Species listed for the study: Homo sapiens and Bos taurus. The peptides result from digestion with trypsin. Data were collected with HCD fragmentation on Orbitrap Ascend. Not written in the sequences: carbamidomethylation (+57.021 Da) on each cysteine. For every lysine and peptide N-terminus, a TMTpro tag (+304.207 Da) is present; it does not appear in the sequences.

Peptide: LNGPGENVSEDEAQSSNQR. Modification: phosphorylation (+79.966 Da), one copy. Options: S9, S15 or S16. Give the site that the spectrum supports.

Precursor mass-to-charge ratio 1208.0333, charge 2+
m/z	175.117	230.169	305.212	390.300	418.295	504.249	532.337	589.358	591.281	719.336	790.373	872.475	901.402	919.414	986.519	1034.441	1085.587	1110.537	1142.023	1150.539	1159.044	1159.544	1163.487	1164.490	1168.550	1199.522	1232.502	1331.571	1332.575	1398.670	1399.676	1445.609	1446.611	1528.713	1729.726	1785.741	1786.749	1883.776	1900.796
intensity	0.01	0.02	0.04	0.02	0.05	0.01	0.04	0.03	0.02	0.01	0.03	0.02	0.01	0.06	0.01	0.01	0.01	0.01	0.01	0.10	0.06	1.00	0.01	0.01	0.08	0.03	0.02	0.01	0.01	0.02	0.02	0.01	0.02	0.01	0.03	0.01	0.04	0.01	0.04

The site that agrees with y5 at 591.281, y7 at 790.373 and y8 at 919.414 is S9 and not S15. Judged by y5 at 591.281, y7 at 790.373 and y8 at 919.414, the fit is to S9 and not to S16. LNGPGENVS(+79.97)EDEAQSSNQR, modified at S9.

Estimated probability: 99%
Interpreted peaks: y1 = 175.117; y4 = 504.249; y5 = 591.281; y6 = 719.336; y7 = 790.373; y8 = 919.414; y9 = 1034.441; y10 = 1163.487; b1 = 418.295; b2 = 532.337; b3 = 589.358; b6 = 872.475; b7 = 986.519; b8 = 1085.587; y8-H2O = 901.402; y11-H3PO4 = 1232.502; y12-H3PO4 = 1331.571; y13-H3PO4 = 1445.609; y17-H3PO4 = 1785.741; b11-H3PO4 = 1398.670; a1 = 390.300; p-H3PO4²⁺ = 1159.044; p-NH3²⁺ = 1199.522; intact tag = 305.212; y10 13C = 1164.490; y12-H3PO4 13C = 1332.575; b11-H3PO4 13C = 1399.676